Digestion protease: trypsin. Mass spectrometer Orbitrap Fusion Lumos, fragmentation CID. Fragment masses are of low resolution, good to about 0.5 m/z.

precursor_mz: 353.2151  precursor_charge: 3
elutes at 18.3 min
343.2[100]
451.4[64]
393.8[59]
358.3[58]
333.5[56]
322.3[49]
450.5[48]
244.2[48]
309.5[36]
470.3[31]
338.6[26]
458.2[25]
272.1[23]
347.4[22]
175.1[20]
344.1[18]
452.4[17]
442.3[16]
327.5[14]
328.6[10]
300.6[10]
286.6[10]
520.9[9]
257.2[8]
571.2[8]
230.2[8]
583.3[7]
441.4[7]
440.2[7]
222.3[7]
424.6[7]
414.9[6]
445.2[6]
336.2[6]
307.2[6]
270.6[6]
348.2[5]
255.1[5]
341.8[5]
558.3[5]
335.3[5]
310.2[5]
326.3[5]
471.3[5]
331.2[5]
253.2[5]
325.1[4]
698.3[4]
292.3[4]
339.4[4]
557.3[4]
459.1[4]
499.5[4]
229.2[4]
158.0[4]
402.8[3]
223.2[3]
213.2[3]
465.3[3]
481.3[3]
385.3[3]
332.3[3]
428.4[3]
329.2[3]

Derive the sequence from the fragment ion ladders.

The precursor, m/z 353.2151 with charge state 3+, has neutral mass 1056.623 Da.

y ladder, starting at 19.018 for water plus a proton, read from the C-terminus:
y1 175.1: +156.1 = R
y2 272.1: +97.0 = P
y3 343.2: +71.1 = A
y4 458.2: +115.0 = D
y5 571.2: +113.0 = L/I
From: last y ion; to: whole peptide (MH+); difference: 486.4 = a gap that fits A + W, or C(+57.02) + P, or E + Q, or R + T, after taking off the terminal +229.16 (order open)

That gives <gap 486.4>LDAPR; these steps do not settle the rest. Leu and Ile weigh the same, so both are written L.

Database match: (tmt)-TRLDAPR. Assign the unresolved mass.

(tmt)-TR weighs 486.312, for the gap of 486.4.
Total: 1056.624 Da calculated, 1056.623 Da from the precursor.

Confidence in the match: 0.99
Ion assignments:
| m/z | ion |
|---|---|
| 175.1 | y1 |
| 272.1 | y2 |
| 343.2 | y3 |
| 458.2 | y4 |
| 571.2 | y5 |
| 286.6 | y5 2+ |
| 331.2 | b1 |
| 244.2 | b2 2+ |
| 300.6 | b3 2+ |
| 358.3 | b4 2+ |
| 393.8 | b5 2+ |
| 442.3 | b6 2+ |
| 158.0 | y1-NH3 |
| 255.1 | y2-NH3 |
| 325.1 | y3-H2O |
| 470.3 | b2-NH3 |
| 583.3 | b3-NH3 |
| 347.4 | p-H2O 3+ |
| 459.1 | y4 M+1 |
| 471.3 | b2-NH3 M+1 |